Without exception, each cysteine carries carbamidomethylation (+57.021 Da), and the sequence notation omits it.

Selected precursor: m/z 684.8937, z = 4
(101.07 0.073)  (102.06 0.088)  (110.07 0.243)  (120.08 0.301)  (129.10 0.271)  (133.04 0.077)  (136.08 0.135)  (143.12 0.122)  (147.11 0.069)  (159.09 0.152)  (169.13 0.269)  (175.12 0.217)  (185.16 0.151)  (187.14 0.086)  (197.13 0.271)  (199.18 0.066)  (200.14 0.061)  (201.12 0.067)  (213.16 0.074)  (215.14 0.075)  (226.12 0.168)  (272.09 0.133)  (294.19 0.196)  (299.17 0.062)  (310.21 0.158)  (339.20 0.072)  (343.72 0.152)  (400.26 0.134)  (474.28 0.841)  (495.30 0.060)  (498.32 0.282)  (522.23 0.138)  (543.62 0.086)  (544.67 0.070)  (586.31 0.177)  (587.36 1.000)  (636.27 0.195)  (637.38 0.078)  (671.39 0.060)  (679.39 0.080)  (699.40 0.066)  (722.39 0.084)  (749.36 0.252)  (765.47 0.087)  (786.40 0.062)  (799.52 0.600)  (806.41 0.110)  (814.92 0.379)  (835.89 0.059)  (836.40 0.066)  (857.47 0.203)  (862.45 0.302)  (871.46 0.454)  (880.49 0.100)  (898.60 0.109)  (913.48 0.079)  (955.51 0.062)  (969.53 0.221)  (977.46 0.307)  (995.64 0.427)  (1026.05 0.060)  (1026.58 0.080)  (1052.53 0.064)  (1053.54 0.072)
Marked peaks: 175.12: y1, 474.28: y4, 587.36: y5, 294.19: y5++, 343.72: y6++, 799.52: y7, 400.26: y7++, 995.64: y9, 498.32: y9++, 544.67: y15+++, 272.09: b2, 522.23: b4, 636.27: b5, 749.36: b6, 862.45: b7, 977.46: b8, 722.39: b12++, 814.92: b14++, 543.62: b14+++, 871.46: b15++, 969.53: b17++, 806.41: b14-NH3++, 169.13: internal PV-CO, 185.16: internal VL-CO, 197.13: internal PV, 213.16: internal VL, 226.12: internal PQ, 299.17: internal LQG, 310.21: internal IPV, 339.20: internal PQL, 101.07: immonium Q, 102.06: immonium E, 110.07: immonium H
Putative peptide: [Formyl]-NELHNLLDKPQLQGIPVLVLGNKR, 90%
PTMs: formylation on the N-terminus
Monoisotopic mass: 2735.5446 Da
Share of listed intensity explained: 73%
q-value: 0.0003
Measured neutral mass: 2735.546 Da
Order taken from the database: N1-E2, L3-H4, P10-L12, Q13-G14, P16-V17, G21-K23

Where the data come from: The sample material stems from Mus musculus. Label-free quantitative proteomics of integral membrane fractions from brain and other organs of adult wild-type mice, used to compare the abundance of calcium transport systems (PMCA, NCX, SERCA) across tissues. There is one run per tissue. The proteins underwent trypsin digestion.